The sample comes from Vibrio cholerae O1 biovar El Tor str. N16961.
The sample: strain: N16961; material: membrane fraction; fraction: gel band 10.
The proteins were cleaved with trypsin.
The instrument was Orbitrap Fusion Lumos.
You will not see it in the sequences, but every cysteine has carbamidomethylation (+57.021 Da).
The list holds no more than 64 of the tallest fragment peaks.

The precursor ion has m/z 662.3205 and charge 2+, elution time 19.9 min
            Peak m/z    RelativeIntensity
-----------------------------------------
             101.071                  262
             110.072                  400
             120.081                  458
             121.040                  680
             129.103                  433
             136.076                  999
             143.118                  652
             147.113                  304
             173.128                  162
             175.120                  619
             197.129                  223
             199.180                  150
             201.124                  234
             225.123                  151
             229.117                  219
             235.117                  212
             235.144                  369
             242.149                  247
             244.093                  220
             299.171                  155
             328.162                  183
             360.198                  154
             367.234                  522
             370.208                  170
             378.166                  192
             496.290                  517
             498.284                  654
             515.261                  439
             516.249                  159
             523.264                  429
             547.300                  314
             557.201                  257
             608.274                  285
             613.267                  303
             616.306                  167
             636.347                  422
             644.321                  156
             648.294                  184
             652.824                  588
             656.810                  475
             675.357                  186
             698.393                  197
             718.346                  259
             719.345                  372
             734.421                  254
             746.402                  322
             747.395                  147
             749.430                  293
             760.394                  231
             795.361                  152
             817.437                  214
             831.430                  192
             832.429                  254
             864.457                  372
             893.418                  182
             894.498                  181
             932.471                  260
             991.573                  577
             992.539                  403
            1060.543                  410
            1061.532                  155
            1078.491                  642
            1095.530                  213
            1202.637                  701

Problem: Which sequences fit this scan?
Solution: LDYDAAQIVCR
ID confidence: 0.99

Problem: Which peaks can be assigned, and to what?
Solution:
101.071 → imm Q
136.076 → imm Y
175.120 → y_1
201.124 → a_2
229.117 → b_2
547.300 → y_4
675.357 → y_5
746.402 → y_6
817.437 → y_7
932.471 → y_8
1078.491 → y_9-NH3
1095.530 → y_9

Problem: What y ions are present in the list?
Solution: y1, y4, y5, y6, y7, y8 and y9.

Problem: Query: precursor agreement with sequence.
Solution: Calculated m/z 662.3217 implies an error of -1.8 ppm.

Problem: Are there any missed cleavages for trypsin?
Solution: Zero missed sites.